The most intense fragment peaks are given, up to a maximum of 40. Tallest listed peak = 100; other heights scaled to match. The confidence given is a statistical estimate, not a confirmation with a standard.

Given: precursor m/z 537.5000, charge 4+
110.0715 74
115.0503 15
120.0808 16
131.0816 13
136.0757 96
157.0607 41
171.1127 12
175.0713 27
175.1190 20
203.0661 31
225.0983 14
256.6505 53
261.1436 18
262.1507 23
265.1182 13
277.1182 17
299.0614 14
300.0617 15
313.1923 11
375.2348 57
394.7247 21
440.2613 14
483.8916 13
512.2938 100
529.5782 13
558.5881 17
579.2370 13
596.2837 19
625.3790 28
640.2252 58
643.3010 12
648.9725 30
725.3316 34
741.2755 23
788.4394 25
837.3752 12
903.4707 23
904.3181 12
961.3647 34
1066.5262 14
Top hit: SDGTISHHDMYDYLHLSR
Confidence: 90%
Modifications: none
Elemental formula: C92H135N27O31S
Monoisotopic mass: 2145.9538 Da
Mass error: +7.9 ppm
Matched intensity: 69%
Bond coverage: 13 of 17
Protein's organism: Homo sapiens
Assignments: y1 (175.12), y2 (262.15), y3 (375.23), y4 (512.29), y4^2 (256.65), y5 (625.38), y5^2 (313.19), y6 (788.44), y6^2 (394.72), y7 (903.47), y8 (1066.53), y11^2 (725.33), y11^3 (483.89), y12^3 (529.58), y13^2 (837.38), y13^3 (558.59), y14^3 (596.28), y16^3 (648.97), b2 (203.07), a2 (175.07), internal SH (225.10), imm(H) (110.07), imm(Y) (136.08)

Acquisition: The sample was sourced from Homo sapiens. Method used for fragmentation: HCD.